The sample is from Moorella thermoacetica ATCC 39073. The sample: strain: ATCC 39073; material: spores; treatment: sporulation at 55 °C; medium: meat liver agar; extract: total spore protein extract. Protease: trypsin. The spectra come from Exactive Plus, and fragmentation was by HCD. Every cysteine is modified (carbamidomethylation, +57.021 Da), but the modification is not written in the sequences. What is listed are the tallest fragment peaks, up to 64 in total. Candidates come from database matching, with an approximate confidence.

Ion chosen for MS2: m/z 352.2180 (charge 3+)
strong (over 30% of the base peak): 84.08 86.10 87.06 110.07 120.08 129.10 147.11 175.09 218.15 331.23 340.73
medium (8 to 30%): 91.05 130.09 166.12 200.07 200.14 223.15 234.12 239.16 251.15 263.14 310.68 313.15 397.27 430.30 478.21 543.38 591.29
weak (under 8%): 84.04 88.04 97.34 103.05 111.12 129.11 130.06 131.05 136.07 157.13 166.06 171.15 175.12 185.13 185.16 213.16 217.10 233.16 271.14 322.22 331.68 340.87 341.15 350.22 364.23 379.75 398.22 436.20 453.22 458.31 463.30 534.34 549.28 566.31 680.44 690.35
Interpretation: NFLHLVLAK (0.99)
Elemental formula: C51H83N13O11
Theoretical neutral mass: 1053.6335 Da
Error: -1.3 ppm
Intensity explained: 72%
Cleavages seen: 7 of 8
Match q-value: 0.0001
Neutral mass: 1053.632 Da
Residues the ladder does not order: N1-F2
Fragment matches:
mz,ion
84.08,imm(K-NH3)
86.10,imm(L/I)
87.06,a1
110.07,imm(H)
120.08,imm(F)
129.10,y1-H2O
130.09,y1-NH3
147.11,y1
157.13,LA-CO internal
166.12,y3++
185.13,LA internal
185.16,LV-CO internal
200.14,y2-H2O
213.16,LV internal
218.15,y2
223.15,LH-CO internal
234.12,a2
251.15,LH internal
331.23,y3
340.73,y6++
350.22,HLV internal
364.23,LHL internal
397.27,y7++
398.22,FLH internal
430.30,y4
463.30,LHLV internal
543.38,y5
680.44,y6